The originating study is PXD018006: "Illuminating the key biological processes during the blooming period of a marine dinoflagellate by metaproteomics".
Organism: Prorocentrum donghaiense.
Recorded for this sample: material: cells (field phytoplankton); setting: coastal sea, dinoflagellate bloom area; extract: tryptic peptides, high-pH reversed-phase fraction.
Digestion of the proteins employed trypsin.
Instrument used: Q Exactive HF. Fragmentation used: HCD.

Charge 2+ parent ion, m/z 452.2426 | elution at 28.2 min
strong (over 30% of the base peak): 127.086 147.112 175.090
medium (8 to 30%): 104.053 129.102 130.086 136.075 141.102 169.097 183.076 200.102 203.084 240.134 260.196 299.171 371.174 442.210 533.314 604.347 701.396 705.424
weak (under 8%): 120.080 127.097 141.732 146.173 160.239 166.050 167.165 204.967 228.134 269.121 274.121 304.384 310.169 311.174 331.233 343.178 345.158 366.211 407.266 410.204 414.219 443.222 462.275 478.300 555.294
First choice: AMPAAMALK - confident, 99%
PTMs: none; Calculated mass: 902.4718 Da; Precursor error: -1.3 ppm; Bond coverage: 7 of 8; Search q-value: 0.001; Neutral mass: 902.471 Da; Order taken from the database: A1-M2
Interpreted peaks: 104.05 (imm. M) | 129.10 (y1-H2O) | 130.09 (y1-NH3) | 141.10 (int. PA-CO) | 147.11 (y1) | 169.10 (int. PA) | 175.09 (a2) | 203.08 (b2) | 240.13 (int. PAA) | 260.20 (y2) | 274.12 (int. AAM) | 331.23 (y3) | 343.18 (a4) | 345.16 (int. AAMA) | 371.17 (b4) | 414.22 (a5) | 442.21 (b5) | 462.28 (y4) | 533.31 (y5) | 555.29 (int. PAAMAL) | 604.35 (y6) | 701.40 (y7)